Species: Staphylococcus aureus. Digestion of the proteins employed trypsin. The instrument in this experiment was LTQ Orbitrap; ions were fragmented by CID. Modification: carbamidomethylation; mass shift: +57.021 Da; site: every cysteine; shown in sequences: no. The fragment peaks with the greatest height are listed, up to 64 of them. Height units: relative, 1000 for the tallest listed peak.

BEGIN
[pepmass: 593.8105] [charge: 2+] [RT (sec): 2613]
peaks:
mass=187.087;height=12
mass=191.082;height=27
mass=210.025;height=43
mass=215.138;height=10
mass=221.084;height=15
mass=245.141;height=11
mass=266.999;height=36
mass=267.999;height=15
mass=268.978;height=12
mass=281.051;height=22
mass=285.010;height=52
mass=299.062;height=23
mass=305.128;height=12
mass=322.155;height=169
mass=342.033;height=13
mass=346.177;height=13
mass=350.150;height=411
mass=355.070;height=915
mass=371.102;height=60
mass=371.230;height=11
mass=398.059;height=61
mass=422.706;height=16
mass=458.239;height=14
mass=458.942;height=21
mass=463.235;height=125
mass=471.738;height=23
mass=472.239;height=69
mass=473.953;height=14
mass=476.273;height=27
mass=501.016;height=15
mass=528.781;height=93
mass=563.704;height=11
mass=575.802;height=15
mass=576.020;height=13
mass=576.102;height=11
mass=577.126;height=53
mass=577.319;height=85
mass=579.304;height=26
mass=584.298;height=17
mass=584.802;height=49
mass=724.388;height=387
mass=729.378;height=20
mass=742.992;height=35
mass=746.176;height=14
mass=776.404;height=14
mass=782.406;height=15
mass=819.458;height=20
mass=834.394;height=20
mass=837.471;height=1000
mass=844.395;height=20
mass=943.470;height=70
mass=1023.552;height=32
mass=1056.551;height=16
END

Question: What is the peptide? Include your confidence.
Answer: YWLFTTLDK
Confidence: 0.99

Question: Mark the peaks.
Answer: y_4 at 476.273, y_5 at 577.319, y_6 at 724.388, y_7 at 837.471, y_8 at 1023.552, b_2 at 350.150, b_3 at 463.235, y_7-H2O at 819.458, a_2 at 322.155, p-H2O++ at 584.802, internal TL at 215.138

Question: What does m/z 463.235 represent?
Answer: At m/z 463.235: b_3, corresponding to the first 3 residues (YWL), charge 1+.

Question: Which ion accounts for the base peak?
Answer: The peak at m/z 837.471 comes from y_7, that is, the last 7 residues (LFTTLDK), charge 1+.